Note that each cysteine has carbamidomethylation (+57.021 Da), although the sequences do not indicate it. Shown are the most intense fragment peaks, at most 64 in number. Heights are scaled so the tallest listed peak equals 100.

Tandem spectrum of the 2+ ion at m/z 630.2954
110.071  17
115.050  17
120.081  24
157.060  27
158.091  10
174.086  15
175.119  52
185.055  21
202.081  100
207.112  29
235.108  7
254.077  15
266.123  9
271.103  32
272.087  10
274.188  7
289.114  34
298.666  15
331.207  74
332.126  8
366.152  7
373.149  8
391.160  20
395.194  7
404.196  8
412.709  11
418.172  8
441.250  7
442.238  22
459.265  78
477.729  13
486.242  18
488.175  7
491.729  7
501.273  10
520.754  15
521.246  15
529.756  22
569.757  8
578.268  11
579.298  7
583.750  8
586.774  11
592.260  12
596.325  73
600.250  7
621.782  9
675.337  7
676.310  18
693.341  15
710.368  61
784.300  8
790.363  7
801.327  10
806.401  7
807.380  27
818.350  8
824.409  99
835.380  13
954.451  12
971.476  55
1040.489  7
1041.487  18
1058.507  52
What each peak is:
m/z 110.071: imm(H)
m/z 120.081: imm(F)
m/z 158.091: y1-NH3
m/z 174.086: a2
m/z 175.119: y1
m/z 185.055: b2-NH3
m/z 202.081: b2
m/z 207.112: SF-CO internal
m/z 235.108: SF internal
m/z 266.123: HQ internal
m/z 271.103: b3-H2O
m/z 272.087: b3-NH3
m/z 274.188: y2
m/z 289.114: b3
m/z 298.666: y5²⁺
m/z 331.207: y3
m/z 366.152: NNH internal
m/z 404.196: y7-NH3²⁺
m/z 412.709: y7²⁺
m/z 418.172: b4-H2O
m/z 442.238: y4-NH3
m/z 459.265: y4
m/z 477.729: y8-NH3²⁺
m/z 486.242: y8²⁺
m/z 520.754: y9-H2O²⁺
m/z 521.246: y9-NH3²⁺
m/z 529.756: y9²⁺
m/z 578.268: y10-NH3²⁺
m/z 579.298: y5-NH3
m/z 586.774: y10²⁺
m/z 596.325: y5
m/z 621.782: p-NH3²⁺
m/z 693.341: y6-NH3
m/z 710.368: y6
m/z 784.300: b7-NH3
m/z 801.327: b7
m/z 807.380: y7-NH3
m/z 824.409: y7
m/z 954.451: y8-NH3
m/z 971.476: y8
m/z 1040.489: y9-H2O
m/z 1041.487: y9-NH3
m/z 1058.507: y9
Best match: SNSFNNHQGVR
Estimated confidence: 0.99
Modified residues: none | Elemental formula: C51H78N20O18 | Precursor mass error: -3.2 ppm | Share of listed intensity explained: 84%

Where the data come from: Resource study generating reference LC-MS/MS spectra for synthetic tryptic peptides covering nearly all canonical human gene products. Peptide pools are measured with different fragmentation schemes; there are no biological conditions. Conditions of this sample: run type: standard. Method used for fragmentation: HCD. Sample: chemically synthesised peptides.